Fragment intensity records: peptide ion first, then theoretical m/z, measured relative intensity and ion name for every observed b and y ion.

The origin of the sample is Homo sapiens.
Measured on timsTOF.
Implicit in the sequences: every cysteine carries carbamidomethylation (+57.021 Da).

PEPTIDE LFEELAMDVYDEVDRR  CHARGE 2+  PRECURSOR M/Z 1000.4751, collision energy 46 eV
331.220 | 100 (y2) / 390.202 | 36 (b3) / 446.247 | 33 (y3) / 519.245 | 34 (b4) / 545.315 | 21 (y4) / 674.358 | 81 (y5) / 703.366 | 43 (b6) / 789.385 | 37 (y6) / 834.407 | 25 (b7) / 949.434 | 45 (b8) /
1048.502 | 31 (b9) / 1051.517 | 58 (y8) / 1166.544 | 20 (y9) / 1211.565 | 23 (b10) / 1297.584 | 31 (y10) / 1326.592 | 42 (b11)

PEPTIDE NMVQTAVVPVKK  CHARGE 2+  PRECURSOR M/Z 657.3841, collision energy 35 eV
246.091 | 31 (b2) / 275.208 | 32 (y2) / 345.159 | 22 (b3) / 374.276 | 19 (y3) / 471.329 | 57 (y4) / 473.218 | 20 (b4) / 570.397 | 17 (y5) / 574.265 | 12 (b5) / 645.302 | 18 (b6) / 669.466 | 10 (y6) /
740.503 | 21 (y7) / 744.371 | 8 (b7) / 841.551 | 69 (y8) / 843.439 | 14 (b8) / 940.492 | 20 (b9) / 969.609 | 100 (y9) / 1039.560 | 9 (b10) / 1068.678 | 12 (y10) / 1167.655 | 8 (b11)

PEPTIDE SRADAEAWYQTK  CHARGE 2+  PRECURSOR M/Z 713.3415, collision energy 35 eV
248.160 | 76 (y2) / 376.219 | 54 (y3) / 430.204 | 100 (b4) / 539.282 | 50 (y4) / 630.284 | 37 (b6) / 701.321 | 84 (b7) / 725.362 | 30 (y5) / 796.399 | 61 (y6) / 887.401 | 50 (b8) / 925.441 | 59 (y7) /
996.479 | 85 (y8) / 1050.464 | 66 (b9) / 1178.522 | 77 (b10) / 1279.570 | 83 (b11)